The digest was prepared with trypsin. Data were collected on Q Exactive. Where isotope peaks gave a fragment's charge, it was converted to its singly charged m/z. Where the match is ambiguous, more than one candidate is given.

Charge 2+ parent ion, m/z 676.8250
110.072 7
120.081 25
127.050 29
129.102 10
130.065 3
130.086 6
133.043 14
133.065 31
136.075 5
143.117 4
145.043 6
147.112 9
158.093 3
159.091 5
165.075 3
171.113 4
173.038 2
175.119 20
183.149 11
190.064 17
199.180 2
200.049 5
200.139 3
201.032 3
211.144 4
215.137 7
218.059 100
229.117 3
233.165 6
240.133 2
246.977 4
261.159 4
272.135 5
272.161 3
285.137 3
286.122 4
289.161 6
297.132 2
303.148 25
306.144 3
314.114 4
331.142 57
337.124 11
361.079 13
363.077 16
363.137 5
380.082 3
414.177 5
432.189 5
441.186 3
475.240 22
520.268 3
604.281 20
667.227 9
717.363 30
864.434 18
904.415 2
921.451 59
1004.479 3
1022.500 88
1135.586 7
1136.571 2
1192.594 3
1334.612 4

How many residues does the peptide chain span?
11 residues long.

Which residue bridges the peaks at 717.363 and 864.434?
The spacing comes out at 147.071. That corresponds to phenylalanine (F), residue mass 147.068.

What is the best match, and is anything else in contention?
C(cam)GITGFIEWNR
Posterior probability: 0.99
Could also be: none close

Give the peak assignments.
mz,ion
120.08,imm(F)
133.04,a1
143.12,internal-GI-CO
158.09,y1-NH3
159.09,imm(W)
171.11,internal-GI
175.12,y1
190.06,a2
200.05,b2-H2O
215.14,internal-IT
218.06,b2
233.17,internal-FI-CO
261.16,internal-FI
272.14,y2-NH3
272.16,internal-GIT
289.16,y2
303.15,a3
306.14,internal-TGF
331.14,b3
414.18,b4-H2O
432.19,b4
475.24,y3
604.28,y4
717.36,y5
864.43,y6
921.45,y7
1022.50,y8
1135.59,y9

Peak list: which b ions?
b2, b3 and b4.

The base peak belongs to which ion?
m/z 218.059 corresponds to b2, i.e. the first 2 residues (CG), charge 1+.